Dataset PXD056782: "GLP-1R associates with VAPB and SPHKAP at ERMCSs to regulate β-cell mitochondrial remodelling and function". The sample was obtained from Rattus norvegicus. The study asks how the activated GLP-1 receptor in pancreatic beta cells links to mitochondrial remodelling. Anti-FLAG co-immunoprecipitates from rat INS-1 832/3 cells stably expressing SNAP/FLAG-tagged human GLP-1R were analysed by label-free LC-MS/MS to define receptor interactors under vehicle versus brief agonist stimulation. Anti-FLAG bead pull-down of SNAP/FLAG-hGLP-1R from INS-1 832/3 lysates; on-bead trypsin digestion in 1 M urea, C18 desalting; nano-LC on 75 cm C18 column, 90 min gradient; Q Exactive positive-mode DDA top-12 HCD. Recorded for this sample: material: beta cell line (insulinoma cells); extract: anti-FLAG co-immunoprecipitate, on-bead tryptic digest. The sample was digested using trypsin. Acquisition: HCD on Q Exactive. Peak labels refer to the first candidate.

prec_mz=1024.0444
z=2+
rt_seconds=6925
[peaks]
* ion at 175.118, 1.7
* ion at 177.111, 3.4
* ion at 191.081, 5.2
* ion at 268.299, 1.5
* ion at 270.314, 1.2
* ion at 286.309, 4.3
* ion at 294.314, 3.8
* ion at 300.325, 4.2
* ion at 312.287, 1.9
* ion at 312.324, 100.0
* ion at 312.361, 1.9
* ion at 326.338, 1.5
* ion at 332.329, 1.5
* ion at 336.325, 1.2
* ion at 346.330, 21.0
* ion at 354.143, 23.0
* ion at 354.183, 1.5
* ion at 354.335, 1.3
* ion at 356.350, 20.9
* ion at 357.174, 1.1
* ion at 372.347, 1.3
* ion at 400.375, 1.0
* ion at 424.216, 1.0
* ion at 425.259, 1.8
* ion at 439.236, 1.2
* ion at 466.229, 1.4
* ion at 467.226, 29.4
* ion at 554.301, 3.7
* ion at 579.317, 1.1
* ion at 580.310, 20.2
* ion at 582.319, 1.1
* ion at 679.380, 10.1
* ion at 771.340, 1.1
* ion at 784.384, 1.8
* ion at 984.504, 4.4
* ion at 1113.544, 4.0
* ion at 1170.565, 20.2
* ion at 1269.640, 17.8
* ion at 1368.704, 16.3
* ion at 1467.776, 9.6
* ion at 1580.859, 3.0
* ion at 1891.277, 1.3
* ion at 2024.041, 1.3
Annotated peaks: 467.226 b3, 354.143 b2, 1170.565 y10, 580.310 b4, 1269.640 y11, 1368.704 y12, 679.380 b5, 1467.776 y13, 191.081 b1, 984.504 y8, 1113.544 y9, 554.301 y4, 1580.859 y14, 784.384 y6, 425.259 y3, 175.118 y1, 439.236 a3
Shortlist: {"(+43.01)-FYLLVVVGETVTEEHLR": 0.90}
Modified residues: carbamylation on the N-terminus
Molecular formula: C94H147N23O28
Bonds covered: 13 of 16
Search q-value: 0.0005
Order taken from the database: T10-V11, T12-E13, H15-L16